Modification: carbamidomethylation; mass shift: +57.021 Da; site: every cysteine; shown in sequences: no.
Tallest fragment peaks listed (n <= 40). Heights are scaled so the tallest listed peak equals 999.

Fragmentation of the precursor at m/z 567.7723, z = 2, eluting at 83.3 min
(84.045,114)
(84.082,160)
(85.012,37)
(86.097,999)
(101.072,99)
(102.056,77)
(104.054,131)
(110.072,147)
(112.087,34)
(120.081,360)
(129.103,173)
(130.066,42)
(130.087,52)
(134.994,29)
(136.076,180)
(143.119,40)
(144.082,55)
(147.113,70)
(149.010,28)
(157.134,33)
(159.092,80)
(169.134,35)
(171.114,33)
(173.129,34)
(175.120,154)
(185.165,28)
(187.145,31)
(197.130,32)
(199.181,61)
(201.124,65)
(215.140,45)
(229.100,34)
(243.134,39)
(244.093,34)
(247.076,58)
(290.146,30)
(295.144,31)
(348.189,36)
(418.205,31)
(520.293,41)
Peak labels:
mz,ion
147.113,y1
348.189,y3
247.076,b2
129.103,y1-H2O
130.087,y1-NH3
84.082,imm. K-NH3
104.054,imm. M
120.081,imm. F
Plausible peptides:
1. MDFFFVNSK (90%)
Molecular formula: C54H75N11O14S | Calculated mass: 1133.5216 Da | Precursor error: +7.5 ppm | Matched intensity: 27% | Bonds covered: 3 of 8 | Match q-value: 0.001 | Protein: Phosphoenolpyruvate-protein phosphotransferase (ptsI, Q1PXY6) | Observed mass: 1133.530 Da

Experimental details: Species listed for the study: Candidatus Kuenenia stuttgartensis and Candidatus Brocadia sapporoensis. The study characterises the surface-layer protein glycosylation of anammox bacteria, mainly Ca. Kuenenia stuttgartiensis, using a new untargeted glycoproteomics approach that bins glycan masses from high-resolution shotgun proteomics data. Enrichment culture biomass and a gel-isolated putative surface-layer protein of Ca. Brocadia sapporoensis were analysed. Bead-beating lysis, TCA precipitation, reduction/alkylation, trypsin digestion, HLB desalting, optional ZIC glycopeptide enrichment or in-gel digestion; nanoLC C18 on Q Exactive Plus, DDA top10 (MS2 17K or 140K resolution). The sample: material: enrichment culture biomass. Proteolysis: trypsin. Precursors were fragmented using HCD.